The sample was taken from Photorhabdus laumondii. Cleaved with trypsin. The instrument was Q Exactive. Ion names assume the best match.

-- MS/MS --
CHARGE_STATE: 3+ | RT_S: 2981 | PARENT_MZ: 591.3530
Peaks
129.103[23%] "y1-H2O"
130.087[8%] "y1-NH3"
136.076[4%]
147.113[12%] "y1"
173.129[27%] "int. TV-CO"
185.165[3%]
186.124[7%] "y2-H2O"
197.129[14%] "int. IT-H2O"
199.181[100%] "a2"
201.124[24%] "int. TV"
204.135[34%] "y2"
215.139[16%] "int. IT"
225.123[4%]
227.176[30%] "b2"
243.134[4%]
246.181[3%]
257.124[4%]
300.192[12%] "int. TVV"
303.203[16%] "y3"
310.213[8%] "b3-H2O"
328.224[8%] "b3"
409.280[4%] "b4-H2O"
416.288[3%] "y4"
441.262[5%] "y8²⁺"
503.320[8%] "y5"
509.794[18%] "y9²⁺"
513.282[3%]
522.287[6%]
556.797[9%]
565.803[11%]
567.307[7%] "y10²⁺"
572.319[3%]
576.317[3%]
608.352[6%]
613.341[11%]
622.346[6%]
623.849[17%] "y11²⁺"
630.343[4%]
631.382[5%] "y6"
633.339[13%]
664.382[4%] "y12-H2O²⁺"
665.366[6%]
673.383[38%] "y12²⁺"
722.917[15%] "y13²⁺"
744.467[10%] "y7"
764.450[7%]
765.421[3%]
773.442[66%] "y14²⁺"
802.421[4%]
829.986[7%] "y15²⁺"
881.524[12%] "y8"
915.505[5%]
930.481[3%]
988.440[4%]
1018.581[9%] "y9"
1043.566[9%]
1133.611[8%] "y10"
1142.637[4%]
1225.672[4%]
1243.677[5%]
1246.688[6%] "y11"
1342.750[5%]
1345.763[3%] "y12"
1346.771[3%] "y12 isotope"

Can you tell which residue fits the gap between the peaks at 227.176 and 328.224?
The match is threonine (T): gap 101.048, residue mass 101.048.

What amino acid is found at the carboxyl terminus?
The residue is lysine (K).

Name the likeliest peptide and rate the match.
LITVVLDHHLQSLVGK
ID confidence: 99%

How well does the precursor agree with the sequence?
The error is +0.9 ppm, given a calculated m/z of 591.3525.

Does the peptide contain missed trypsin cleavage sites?
It has none.

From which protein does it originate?
AAA family ATPase (GPY51_21110, A0A6L9JQZ5), residues 51 to 66.

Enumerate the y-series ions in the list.
y1, y2, y3, y4, y5, y6, y7, y8, y9, y10, y11, y12, y13, y14 and y15.